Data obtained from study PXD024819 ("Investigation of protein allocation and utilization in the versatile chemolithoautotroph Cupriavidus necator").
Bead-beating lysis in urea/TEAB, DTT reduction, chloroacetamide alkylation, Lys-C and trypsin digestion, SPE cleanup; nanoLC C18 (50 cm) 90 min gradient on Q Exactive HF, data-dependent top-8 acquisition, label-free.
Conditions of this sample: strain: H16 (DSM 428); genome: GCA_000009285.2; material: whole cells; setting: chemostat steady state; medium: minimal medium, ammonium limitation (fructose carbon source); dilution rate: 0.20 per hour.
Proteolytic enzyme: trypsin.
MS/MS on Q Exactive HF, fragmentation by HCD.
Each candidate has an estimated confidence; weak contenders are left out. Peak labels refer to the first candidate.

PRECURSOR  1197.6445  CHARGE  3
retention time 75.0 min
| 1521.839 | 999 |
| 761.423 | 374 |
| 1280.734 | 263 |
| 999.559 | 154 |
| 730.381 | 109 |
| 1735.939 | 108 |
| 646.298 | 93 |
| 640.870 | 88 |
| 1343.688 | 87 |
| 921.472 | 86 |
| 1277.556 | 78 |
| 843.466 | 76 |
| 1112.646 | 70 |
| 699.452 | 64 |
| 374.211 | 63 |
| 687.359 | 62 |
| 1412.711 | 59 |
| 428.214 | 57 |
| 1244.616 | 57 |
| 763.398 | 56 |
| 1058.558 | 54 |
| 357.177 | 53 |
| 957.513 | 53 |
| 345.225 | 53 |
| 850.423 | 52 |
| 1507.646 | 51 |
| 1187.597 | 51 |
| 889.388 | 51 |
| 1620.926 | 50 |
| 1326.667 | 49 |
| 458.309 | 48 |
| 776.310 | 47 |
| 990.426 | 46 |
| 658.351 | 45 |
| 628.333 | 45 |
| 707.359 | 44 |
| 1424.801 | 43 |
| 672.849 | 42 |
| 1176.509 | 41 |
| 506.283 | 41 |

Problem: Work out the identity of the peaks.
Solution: 345.225 = y3, 458.309 = y4, 699.452 = y7, 999.559 = y10, 1112.646 = y11, 1280.734 = y13, 640.870 = y13^2+, 1521.839 = y16, 761.423 = y16^2+, 1735.939 = y18, 374.211 = b3, 730.381 = b6, 843.466 = b7, 957.513 = b8, 1058.558 = b9, 1187.597 = b10, 1244.616 = b11, 1343.688 = b12, 1326.667 = b12-17, 1412.711 = b13-18, 357.177 = internal EQV

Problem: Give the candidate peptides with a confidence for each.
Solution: M[Oxidation]LIEQVLNTEGVSLAGALDVPGSPALGQDAGLLLGR (prob. 0.99)

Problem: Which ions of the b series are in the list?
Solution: b3, b6, b7, b8, b9, b10, b11 and b12.

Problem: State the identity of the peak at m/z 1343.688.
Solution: m/z 1343.688, ion b12, the first 12 residues (MLIEQVLNTEGV), charge 1+.